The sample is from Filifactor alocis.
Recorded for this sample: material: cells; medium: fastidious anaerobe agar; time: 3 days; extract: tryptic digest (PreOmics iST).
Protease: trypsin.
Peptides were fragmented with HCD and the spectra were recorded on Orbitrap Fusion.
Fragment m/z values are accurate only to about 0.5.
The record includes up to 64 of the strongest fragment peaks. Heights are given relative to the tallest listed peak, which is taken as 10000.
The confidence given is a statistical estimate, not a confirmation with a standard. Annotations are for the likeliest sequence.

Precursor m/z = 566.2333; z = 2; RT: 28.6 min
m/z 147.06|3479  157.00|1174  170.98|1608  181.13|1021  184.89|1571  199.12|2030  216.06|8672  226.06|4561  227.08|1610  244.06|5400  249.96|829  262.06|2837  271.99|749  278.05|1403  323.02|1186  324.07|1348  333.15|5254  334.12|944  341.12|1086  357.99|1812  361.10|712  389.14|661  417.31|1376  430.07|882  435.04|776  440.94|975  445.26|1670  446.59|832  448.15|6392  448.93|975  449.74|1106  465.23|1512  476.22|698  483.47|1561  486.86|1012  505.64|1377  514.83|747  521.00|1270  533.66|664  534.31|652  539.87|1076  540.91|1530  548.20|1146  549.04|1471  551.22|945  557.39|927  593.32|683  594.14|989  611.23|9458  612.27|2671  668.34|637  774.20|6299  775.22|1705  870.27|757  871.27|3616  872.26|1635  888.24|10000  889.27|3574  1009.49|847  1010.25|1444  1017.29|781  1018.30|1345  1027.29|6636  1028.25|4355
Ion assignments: y1+ +K 147.06; y2+ +D 262.06; y3+ +A 333.15; y4+ +D 448.15; y5+ +Y 611.23; y6+ +Y 774.20; y7+ +N 888.24; y8+ +E 1017.29; b2+ +NE 244.06; b3+ +N 357.99; b4+ +Y 521.00; y5-H2O+ 593.32; y7-NH3+ 871.27; b2-H2O+ 226.06; b3-NH3+ 341.12; a2+ 216.06; prec-H2O++ 557.39; y5+ 13C 612.27; y6+ 13C 775.22; y7-NH3+ 13C 872.26; y7+ 13C 889.27
Suggested sequence: NENYYDADK [confident]
Modified residues: none
Chemical formula: C48H66N12O20
Precursor mass error: +0.4 ppm
Backbone bonds with an ion: 8 of 8
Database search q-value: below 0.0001
Source protein: ABC transporter, substrate-binding protein, family 5 (HMPREF0389_00804, D6GQ29)
Taxon: Filifactor alocis